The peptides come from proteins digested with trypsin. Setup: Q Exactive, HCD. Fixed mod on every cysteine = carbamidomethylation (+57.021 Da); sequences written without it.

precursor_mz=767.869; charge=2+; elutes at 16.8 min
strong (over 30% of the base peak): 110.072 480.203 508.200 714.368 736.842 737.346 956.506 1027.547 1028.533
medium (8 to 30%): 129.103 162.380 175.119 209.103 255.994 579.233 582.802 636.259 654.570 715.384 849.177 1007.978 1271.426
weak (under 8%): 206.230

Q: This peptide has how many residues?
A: 13 amino acid residues.

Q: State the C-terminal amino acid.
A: R = arginine.

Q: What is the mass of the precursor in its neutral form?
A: 1533.723 Da, where the mass equals 2 times (m/z − 1.00728).

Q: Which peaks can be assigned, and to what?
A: y1 +R 175.12, y5 714.37, y8 +GGK 956.51, y9 +A 1027.55, y10++ +H 582.80, b4 508.20, b5 +A 579.23, b6 +G 636.26, a4 480.20, int(HA) 209.10, immonium H 110.07

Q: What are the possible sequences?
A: [Gln->pyro-Glu]-QCVHAGGKPQQWR
ID confidence: almost certain

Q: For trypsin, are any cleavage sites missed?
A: Zero missed sites.

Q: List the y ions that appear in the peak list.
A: y1, y5, y8, y9 and y10.